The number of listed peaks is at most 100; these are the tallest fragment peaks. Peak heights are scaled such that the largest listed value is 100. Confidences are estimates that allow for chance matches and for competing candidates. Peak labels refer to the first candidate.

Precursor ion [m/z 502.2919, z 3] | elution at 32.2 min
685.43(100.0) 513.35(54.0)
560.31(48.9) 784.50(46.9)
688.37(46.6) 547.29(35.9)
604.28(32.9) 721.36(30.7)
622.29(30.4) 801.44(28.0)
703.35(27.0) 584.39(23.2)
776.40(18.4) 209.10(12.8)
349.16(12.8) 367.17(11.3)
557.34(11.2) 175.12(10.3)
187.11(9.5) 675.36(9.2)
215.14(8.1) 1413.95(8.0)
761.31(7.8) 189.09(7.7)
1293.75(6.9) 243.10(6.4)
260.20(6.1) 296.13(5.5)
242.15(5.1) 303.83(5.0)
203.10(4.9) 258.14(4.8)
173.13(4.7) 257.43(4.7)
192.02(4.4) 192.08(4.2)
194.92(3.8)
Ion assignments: 513.35 = y4, 584.39 = y5 +A, 685.43 = y6 +T, 784.50 = y7 +V, 209.10 = b2 +AH, 296.13 = b3 +S, 367.17 = b4 +A, 622.29 = b7 +PGT, 721.36 = b8 +V, 349.16 = b4-18, 604.28 = b7-18, 703.35 = b8-18
Putative peptide: AHSAPGTVVTAPLRK (99%)
Modified residues: none
Formula: C66H113N21O19
Error: +1.1 ppm
Matched intensity: 55%
Cleavages seen: 8 of 14
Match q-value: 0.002
Observed mass: 1503.854 Da

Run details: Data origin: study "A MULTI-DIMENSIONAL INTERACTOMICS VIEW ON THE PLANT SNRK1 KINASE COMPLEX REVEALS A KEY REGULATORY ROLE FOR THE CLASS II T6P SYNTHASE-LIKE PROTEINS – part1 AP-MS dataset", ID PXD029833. Sample source (organism): Arabidopsis thaliana. Proteolysis was carried out with trypsin.